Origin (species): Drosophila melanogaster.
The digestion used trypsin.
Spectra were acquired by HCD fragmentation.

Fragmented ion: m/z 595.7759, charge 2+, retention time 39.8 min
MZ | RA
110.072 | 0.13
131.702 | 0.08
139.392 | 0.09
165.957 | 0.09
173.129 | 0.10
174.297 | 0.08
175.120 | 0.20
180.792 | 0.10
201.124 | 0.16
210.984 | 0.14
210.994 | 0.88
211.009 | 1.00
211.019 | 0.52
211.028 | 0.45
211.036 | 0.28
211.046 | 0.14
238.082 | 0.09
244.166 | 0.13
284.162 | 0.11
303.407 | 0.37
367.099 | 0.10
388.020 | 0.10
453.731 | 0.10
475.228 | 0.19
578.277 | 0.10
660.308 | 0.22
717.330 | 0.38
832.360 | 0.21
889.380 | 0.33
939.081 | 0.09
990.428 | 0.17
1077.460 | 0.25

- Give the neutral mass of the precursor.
  The value is 1189.537 Da, the product of (m/z − 1.00728) and 2.

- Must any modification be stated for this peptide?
  Yes, record deamidation on N5.

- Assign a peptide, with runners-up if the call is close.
  1. ISTGN(+0.98)GGGAGAGDR [0.99]

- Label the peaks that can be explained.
  173.129 (a2); 175.120 (y1); 201.124 (b2); 284.162 (b3-H2O); 475.228 (y5); 660.308 (y8); 717.330 (y9); 832.360 (y10); 889.380 (y11); 990.428 (y12); 1077.460 (y13)

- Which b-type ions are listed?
  b2.

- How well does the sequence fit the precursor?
  Theoretical m/z = 595.7734, thus error = +4.1 ppm.